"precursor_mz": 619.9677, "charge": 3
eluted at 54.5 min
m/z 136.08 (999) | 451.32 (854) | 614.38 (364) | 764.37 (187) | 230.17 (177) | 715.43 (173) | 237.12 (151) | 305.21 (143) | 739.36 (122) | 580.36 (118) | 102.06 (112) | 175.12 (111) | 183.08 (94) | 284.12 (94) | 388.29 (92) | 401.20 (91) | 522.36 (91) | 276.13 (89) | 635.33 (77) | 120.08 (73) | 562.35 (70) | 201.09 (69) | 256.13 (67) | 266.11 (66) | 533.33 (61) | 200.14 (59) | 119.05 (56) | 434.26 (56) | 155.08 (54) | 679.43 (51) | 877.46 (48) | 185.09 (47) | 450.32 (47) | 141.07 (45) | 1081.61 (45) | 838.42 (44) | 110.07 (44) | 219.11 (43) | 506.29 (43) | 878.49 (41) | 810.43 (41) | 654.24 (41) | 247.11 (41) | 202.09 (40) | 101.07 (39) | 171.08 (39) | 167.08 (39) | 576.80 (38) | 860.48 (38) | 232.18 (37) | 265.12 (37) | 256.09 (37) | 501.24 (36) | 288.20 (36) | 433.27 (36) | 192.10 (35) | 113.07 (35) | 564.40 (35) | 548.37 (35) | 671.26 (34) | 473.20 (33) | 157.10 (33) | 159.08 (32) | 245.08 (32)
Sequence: [+42.0106]-GTTNGTDYGAYTYK[+304.2071] - 0.90
Molecular formula: C76[13C]7H121N17[15N]2O29
Precursor error: +3.2 ppm
Intensity explained: 53%
Backbone bonds with an ion: 6 of 13
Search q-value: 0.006
Protein match: GDP-mannose 3,5-epimerase (At5g28840, Q93VR3)
Residues: 2-15
Organism: Arabidopsis thaliana
Order not fixed by the main ion series: G1-T2, T3-G5, T6-A10
Interpreted peaks: {"imm(Y)": 136.08, "y1": 451.32, "y2": 614.38, "y3": 715.43, "internal YT-CO": 237.12, "whole tag": 305.21, "b2-H2O": 183.08, "b3-H2O": 284.12, "b2": 201.09, "internal GT-H2O": 141.07, "y4": 878.49, "internal YT-H2O": 247.11, "y7-NH3++": 576.80, "y4-H2O": 860.48, "internal YT": 265.12, "b7-H2O": 671.26, "b5": 473.20, "internal GT": 159.08}

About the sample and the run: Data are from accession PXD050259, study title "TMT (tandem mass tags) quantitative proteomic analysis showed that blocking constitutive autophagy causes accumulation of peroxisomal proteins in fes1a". Species sampled: Arabidopsis thaliana. The sample: material: seedlings; medium: MS solid medium. Digestion: trypsin. Fragmentation: HCD; instrument: Q Exactive HF.